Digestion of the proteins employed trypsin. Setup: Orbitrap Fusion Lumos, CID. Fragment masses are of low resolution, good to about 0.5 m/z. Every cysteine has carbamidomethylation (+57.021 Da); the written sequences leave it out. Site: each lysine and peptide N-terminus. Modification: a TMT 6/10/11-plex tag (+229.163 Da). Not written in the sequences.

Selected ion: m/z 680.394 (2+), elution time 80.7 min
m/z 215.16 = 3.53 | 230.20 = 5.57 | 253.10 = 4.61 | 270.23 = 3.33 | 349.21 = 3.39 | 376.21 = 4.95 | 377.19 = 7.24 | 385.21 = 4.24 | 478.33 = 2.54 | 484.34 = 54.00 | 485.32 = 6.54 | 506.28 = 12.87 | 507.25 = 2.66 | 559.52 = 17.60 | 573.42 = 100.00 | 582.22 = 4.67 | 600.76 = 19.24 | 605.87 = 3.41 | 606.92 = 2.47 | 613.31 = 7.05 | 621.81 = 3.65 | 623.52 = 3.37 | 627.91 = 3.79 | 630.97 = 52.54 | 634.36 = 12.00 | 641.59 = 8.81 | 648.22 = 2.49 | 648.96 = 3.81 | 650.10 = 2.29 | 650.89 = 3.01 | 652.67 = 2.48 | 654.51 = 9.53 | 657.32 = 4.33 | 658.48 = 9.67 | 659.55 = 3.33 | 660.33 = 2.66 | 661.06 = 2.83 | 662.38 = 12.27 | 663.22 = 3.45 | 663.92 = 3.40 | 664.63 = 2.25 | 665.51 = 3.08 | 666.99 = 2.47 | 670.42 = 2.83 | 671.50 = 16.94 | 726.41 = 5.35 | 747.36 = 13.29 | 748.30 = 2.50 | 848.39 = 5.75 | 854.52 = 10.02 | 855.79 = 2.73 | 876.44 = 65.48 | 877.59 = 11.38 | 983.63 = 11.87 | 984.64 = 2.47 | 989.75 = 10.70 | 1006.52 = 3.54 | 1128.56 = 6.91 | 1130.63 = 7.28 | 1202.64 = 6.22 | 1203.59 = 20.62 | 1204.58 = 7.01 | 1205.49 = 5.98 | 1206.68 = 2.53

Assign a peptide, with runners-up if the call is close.
FEQLELRPV [0.99]

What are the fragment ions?
573.42 = b7++ | 876.44 = b5 | 484.34 = y4 | 671.50 = prec-H2O++ | 747.36 = b4 | 506.28 = b2 | 634.36 = b3 | 983.63 = y8 | 877.59 = b5 iso1 | 989.75 = b6 | 854.52 = y7 | 377.19 = b1 | 613.31 = y5 | 1128.56 = b7-NH3 | 485.32 = y4 iso1 | 726.41 = y6 | 215.16 = y2 | 349.21 = a1 | 507.25 = b2 iso1 | 478.33 = a2 | 748.30 = b4 iso1 | 984.64 = y8 iso1

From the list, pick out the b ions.
b1, b2, b3, b4, b5, b6 and b7.